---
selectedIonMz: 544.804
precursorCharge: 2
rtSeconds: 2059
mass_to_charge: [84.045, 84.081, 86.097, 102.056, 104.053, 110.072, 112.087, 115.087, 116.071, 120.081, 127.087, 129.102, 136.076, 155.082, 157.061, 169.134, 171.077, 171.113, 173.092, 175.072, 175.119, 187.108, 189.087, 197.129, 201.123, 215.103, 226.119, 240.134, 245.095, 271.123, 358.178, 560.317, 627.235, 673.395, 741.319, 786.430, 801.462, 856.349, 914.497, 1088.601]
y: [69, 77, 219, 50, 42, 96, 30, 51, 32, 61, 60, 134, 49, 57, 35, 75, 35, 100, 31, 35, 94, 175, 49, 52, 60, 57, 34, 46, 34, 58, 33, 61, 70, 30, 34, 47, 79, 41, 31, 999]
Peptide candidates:
- MRQLGSLQR - 99%
Mods: none
Calculated mass: 1087.5920 Da
Explained intensity: 51%
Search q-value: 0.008
From protein: Ameloblastin (AMBN, Q9NP70)
Precursor neutral mass: 1087.593 Da
Labelled peaks:
84.045 imm(Q-17)
86.097 imm(L/I)
104.053 imm(M)
112.087 imm(R-17)
175.119 y1
271.123 b2-17
560.317 y5
673.395 y6
786.430 b7
801.462 y7
914.497 b8
1088.601 precursor

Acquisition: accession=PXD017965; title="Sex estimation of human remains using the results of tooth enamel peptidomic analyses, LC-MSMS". The sample material stems from Homo sapiens. Sample details: material: tooth enamel (archaeological remains). No protease step here; the peptides were measured undigested. The measurements were made on Q Exactive.